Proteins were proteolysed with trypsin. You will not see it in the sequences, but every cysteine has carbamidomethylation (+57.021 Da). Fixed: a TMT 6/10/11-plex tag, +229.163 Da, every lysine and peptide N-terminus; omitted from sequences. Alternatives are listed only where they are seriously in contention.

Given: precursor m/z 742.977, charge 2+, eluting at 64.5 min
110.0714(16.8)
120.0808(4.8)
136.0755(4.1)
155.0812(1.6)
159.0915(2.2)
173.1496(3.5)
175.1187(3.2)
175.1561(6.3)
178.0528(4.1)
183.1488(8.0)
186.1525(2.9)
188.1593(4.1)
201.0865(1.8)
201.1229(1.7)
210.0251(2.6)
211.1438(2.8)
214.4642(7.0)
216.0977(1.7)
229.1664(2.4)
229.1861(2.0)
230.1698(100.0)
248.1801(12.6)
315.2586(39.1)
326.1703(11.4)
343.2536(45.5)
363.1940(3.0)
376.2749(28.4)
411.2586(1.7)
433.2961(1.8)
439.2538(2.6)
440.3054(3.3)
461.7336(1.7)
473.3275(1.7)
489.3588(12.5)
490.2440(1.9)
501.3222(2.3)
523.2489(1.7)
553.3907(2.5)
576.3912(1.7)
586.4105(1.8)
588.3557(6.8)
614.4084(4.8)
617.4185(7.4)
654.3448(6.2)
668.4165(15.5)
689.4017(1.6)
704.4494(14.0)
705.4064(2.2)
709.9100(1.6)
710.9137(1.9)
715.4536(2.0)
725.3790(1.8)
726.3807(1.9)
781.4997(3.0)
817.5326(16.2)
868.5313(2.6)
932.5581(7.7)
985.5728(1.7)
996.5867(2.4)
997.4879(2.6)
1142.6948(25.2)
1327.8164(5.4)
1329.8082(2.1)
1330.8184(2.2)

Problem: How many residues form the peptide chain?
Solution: Residue count: 9.

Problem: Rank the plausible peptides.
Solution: LPIDLSQLK
Certainty: confident
Lower-ranked matches: -

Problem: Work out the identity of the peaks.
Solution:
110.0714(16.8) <?>
120.0808(4.8) <?>
136.0755(4.1) <?>
155.0812(1.6) <?>
159.0915(2.2) <?>
173.1496(3.5) <?>
175.1187(3.2) <?>
175.1561(6.3) <?>
178.0528(4.1) <?>
183.1488(8.0) <internal PI-CO>
186.1525(2.9) <?>
188.1593(4.1) <?>
201.0865(1.8) <?>
201.1229(1.7) <internal LS>
210.0251(2.6) <?>
211.1438(2.8) <internal PI>
214.4642(7.0) <?>
216.0977(1.7) <internal SQ>
229.1664(2.4) <?>
229.1861(2.0) <?>
230.1698(100.0) <cleaved tag>
248.1801(12.6) <?>
315.2586(39.1) <a1+>
326.1703(11.4) <internal PID>
343.2536(45.5) <b1+>
363.1940(3.0) <?>
376.2749(28.4) <y1+>
411.2586(1.7) <?>
433.2961(1.8) <?>
439.2538(2.6) <internal PIDL>
440.3054(3.3) <b2+>
461.7336(1.7) <?>
473.3275(1.7) <?>
489.3588(12.5) <y2+>
490.2440(1.9) <?>
501.3222(2.3) <?>
523.2489(1.7) <?>
553.3907(2.5) <b3+>
576.3912(1.7) <?>
586.4105(1.8) <?>
588.3557(6.8) <?>
614.4084(4.8) <?>
617.4185(7.4) <y3+>
654.3448(6.2) <internal PIDLSQ>
668.4165(15.5) <b4+>
689.4017(1.6) <?>
704.4494(14.0) <y4+>
705.4064(2.2) <?>
709.9100(1.6) <?>
710.9137(1.9) <?>
715.4536(2.0) <?>
725.3790(1.8) <?>
726.3807(1.9) <?>
781.4997(3.0) <b5+>
817.5326(16.2) <y5+>
868.5313(2.6) <b6+>
932.5581(7.7) <y6+>
985.5728(1.7) <?>
996.5867(2.4) <b7+>
997.4879(2.6) <?>
1142.6948(25.2) <y8+>
1327.8164(5.4) <?>
1329.8082(2.1) <?>
1330.8184(2.2) <?>

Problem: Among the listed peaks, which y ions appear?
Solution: y1, y2, y3, y4, y5, y6 and y8.

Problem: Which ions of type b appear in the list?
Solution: b1, b2, b3, b4, b5, b6 and b7.

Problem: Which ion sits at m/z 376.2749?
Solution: The peak at m/z 376.2749 comes from y1+, that is, the last residue (K), charge 1+.